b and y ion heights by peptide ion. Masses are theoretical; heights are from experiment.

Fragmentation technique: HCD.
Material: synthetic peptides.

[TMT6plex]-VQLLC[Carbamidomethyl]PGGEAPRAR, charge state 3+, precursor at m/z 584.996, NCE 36
175.119 = 21 = y1
246.156 = 6 = y2
250.159 = 7 = y4^2
285.677 = 36 = y5^2
329.239 = 20 = b1
350.198 = 2 = y6^2
378.709 = 4 = y7^2
407.220 = 2 = y8^2
455.746 = 52 = y9^2
457.297 = 61 = b2
499.310 = 10 = y4
535.762 = 18 = y10^2
570.381 = 100 = b3
592.304 = 5 = y11^2
648.846 = 7 = y12^2
683.465 = 71 = b4
699.390 = 4 = y6
712.875 = 16 = y13^2
756.411 = 8 = y7
789.935 = 6 = b13^2
813.433 = 12 = y8
843.496 = 29 = b5
910.485 = 43 = y9
1070.516 = 11 = y10
1183.634 = 8 = b9
1254.671 = 1 = b10
1296.684 = 1 = y12

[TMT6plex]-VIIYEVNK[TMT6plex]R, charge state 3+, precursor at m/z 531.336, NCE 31
175.119 = 18 = y1
266.692 = 4 = y2^2
323.714 = 3 = y3^2
329.239 = 18 = b1
373.248 = 100 = y4^2
437.769 = 2 = y5^2
442.323 = 16 = b2
519.301 = 5 = y6^2
555.407 = 33 = b3
575.843 = 12 = y7^2
632.385 = 44 = y8^2
646.420 = 3 = y3
709.445 = 24 = b8^2
745.488 = 2 = y4
847.513 = 54 = b5
874.531 = 2 = y5
946.581 = 3 = b6
1037.594 = 5 = y6
1060.624 = 2 = b7
1150.678 = 4 = y7
1263.762 = 2 = y8

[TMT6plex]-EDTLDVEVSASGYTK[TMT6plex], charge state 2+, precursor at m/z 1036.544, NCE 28
359.213 = 15 = b1
376.276 = 31 = y1
474.240 = 62 = b2
477.323 = 24 = y2
575.287 = 18 = b3
640.387 = 8 = y3
688.371 = 25 = b4
697.408 = 19 = y4
784.440 = 27 = y5
803.398 = 100 = b5
855.477 = 14 = y6
902.467 = 34 = b6
942.509 = 39 = y7
1031.509 = 33 = b7
1041.578 = 24 = y8
1130.578 = 24 = b8
1170.620 = 28 = y9
1217.610 = 9 = b9
1269.689 = 46 = y10
1288.647 = 13 = b10
1384.716 = 9 = y11
1497.800 = 7 = y12
1598.848 = 10 = y13

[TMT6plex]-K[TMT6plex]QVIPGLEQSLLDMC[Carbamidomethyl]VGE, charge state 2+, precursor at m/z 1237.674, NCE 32
205.082 = 2 = y2
304.150 = 2 = y3
464.181 = 6 = y4
587.428 = 10 = b1
715.487 = 14 = b2
726.453 = 19 = b9^2
769.969 = 40 = b10^2
814.555 = 46 = b3
826.511 = 31 = b11^2
883.053 = 19 = b12^2
927.639 = 100 = b4
940.567 = 77 = b13^2
1006.087 = 13 = b14^2
1081.713 = 4 = b6
1086.102 = 6 = b15^2
1135.636 = 4 = b16^2
1194.797 = 10 = b7
1323.840 = 8 = b8
1451.899 = 4 = b9
1547.708 = 3 = y14

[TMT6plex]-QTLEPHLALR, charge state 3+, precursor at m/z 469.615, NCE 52
175.119 = 61 = y1
288.203 = 6 = y2
305.195 = 6 = y5^2
358.229 = 100 = b1
359.240 = 33 = y3
459.276 = 85 = b2
472.324 = 35 = y4
572.361 = 20 = b3
609.383 = 8 = y5
701.403 = 15 = b4
706.436 = 5 = y6
798.456 = 2 = b5